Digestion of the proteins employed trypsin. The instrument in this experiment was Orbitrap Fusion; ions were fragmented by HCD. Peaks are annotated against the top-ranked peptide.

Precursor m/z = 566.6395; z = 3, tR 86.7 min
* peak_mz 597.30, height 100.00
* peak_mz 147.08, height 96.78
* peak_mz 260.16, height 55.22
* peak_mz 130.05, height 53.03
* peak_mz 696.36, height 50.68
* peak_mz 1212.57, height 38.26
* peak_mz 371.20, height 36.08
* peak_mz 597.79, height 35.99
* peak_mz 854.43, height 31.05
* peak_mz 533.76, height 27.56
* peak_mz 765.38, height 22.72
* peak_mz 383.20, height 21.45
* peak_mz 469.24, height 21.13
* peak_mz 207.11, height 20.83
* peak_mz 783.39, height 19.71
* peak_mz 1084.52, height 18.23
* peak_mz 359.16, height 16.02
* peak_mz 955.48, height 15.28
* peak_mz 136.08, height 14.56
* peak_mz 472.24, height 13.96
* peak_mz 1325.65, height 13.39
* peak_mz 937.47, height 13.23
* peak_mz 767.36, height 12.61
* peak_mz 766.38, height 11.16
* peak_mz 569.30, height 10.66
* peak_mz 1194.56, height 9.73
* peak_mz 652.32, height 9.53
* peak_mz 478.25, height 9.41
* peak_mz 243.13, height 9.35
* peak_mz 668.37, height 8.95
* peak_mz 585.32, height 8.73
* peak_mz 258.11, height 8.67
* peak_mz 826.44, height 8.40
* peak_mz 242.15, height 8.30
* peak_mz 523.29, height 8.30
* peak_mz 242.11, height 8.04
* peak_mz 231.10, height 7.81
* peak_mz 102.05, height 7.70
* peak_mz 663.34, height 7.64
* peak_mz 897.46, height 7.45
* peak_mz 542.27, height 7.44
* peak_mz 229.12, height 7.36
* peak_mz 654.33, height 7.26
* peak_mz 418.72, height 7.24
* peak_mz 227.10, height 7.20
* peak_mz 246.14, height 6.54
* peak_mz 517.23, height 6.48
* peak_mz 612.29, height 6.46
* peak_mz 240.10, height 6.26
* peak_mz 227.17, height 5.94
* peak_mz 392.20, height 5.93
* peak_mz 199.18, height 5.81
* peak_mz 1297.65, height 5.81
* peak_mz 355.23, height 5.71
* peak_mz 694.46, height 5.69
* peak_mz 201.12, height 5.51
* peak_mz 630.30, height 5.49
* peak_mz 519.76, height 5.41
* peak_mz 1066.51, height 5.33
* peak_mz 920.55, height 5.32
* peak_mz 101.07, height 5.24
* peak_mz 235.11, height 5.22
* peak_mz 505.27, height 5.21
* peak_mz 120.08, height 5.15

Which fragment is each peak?
147.08 [y1 +Q], 260.16 [y2 +L], 371.20 [b3 +RDV], 597.30 [b5 +PE], 696.36 [b6 +V], 783.39 [b7 +S], 392.20 [b7++], 854.43 [b8 +A], 955.48 [b9 +T], 478.25 [b9++], 1084.52 [b10 +E], 1212.57 [b11 +Q], 1325.65 [b12 +I], 663.34 [b12++], 130.05 [y1-NH3], 242.15 [y2-H2O], 243.13 [y2-NH3], 355.23 [y3-H2O], 765.38 [b7-H2O], 766.38 [b7-NH3], 383.20 [b7-H2O++], 418.72 [b8-H2O++], 937.47 [b9-H2O], 469.24 [b9-H2O++], 1066.51 [b10-H2O], 533.76 [b10-H2O++], 1194.56 [b11-H2O], 597.79 [b11-H2O++], 654.33 [b12-H2O++], 569.30 [a5], 668.37 [a6], 826.44 [a8], 199.18 [internal II-CO], 201.12 [internal EV-CO], 227.10 [internal PE], 227.17 [internal II], 229.12 [internal EV], 231.10 [internal TE], 240.10 [internal EQ-H2O], 258.11 [internal EQ], 359.16 [internal TEQ], 472.24 [internal TEQI], 101.07 [Imm-Q], 102.05 [Imm-E]

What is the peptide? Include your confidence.
  RDVPEVSATEQIILQ (99%)

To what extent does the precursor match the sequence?
Theoretical m/z = 566.6405, thus error = -1.7 ppm.

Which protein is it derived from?
DEAD-box ATP-dependent RNA helicase 35 (RH35, Q9LU46), residues 63 to 77.